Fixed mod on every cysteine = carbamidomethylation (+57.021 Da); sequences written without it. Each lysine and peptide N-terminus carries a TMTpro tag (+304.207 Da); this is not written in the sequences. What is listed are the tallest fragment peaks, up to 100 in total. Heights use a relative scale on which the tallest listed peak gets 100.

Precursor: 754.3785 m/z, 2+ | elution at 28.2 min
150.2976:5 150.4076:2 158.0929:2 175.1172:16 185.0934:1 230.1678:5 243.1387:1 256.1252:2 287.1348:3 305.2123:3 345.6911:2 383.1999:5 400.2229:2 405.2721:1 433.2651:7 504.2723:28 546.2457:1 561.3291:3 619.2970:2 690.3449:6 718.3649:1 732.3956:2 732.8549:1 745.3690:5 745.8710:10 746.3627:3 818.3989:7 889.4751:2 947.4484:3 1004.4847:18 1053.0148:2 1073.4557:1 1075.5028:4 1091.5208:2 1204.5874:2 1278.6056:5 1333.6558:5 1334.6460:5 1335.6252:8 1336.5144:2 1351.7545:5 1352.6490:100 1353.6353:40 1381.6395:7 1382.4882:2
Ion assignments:
* 504.2723 = y4
* 1004.4847 = b6
* 175.1172 = y1
* 745.8710 = p-NH3 2+
* 818.3989 = y7
* 433.2651 = b1
* 690.3449 = y6
* 1333.6558 = b9
* 745.3690 = p-H2O 2+
* 1075.5028 = y9
* 561.3291 = b2
* 947.4484 = y8
* 287.1348 = y2-NH3
* 305.2123 = tag ion
* 158.0929 = y1-NH3
* 1091.5208 = b7
* 400.2229 = y3-NH3
* 889.4751 = b5
* 619.2970 = y5
* 405.2721 = a1
Ranking:
- QQEQADSLER (very high)
Chemical formula: C55[13C]7H103N17[15N]2O24; Share of listed intensity explained: 38%; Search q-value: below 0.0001; From protein: Nuclear mitotic apparatus protein 1 (NUMA1, Q14980)

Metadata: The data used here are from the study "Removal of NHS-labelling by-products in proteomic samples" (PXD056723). Species listed for the study: Homo sapiens and Bos taurus. The sample: strain: Expi293; material: cell line tryptic peptides; treatment: Tris quench. Protein cleavage by trypsin. Measured on Orbitrap Ascend (HCD).